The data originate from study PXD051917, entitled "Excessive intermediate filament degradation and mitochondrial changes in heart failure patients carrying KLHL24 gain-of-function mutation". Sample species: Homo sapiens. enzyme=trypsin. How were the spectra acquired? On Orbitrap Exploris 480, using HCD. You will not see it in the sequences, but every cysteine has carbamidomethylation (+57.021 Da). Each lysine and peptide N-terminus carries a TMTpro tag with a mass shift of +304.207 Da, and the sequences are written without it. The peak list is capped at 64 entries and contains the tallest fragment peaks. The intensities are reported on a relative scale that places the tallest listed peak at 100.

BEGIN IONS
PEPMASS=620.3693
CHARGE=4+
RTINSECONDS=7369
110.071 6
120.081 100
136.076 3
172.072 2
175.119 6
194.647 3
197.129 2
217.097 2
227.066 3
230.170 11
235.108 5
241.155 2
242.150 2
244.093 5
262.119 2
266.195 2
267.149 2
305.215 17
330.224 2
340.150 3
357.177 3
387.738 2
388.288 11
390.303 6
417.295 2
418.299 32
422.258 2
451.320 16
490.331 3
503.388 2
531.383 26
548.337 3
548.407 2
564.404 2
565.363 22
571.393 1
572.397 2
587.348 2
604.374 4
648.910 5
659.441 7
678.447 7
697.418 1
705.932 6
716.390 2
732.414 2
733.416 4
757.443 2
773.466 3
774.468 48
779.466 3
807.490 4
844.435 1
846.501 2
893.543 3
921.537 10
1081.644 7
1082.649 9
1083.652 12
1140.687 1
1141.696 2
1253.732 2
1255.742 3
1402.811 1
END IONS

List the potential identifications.
LLQDFFNGKELNK 99%

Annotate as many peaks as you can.
mz,ion
451.320,y1
565.363,y2
678.447,y3
807.490,y4
648.910,y6 2+
705.932,y7 2+
779.466,y8 2+
418.299,b1
531.383,b2
659.441,b3
774.468,b4
921.537,b5
548.337,y2-NH3
697.418,y7-NH3 2+
757.443,b4-NH3
390.303,a1
503.388,a2
893.543,a5
172.072,int(NG)
242.150,int(LQ)
244.093,int(QD)
262.119,int(FN)
357.177,int(LQD)
490.331,int(GK)
604.374,int(NGK)
733.416,int(NGKE)
120.081,immonium F
305.215,whole tag

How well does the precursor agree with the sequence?
m/z (calc) = 620.3689; error = +0.7 ppm.

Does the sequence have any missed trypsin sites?
1, on the C-terminal side of K9.

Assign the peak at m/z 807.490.
The peak at m/z 807.490 is the ion y4, which here means the last 4 residues (ELNK), charge 1+.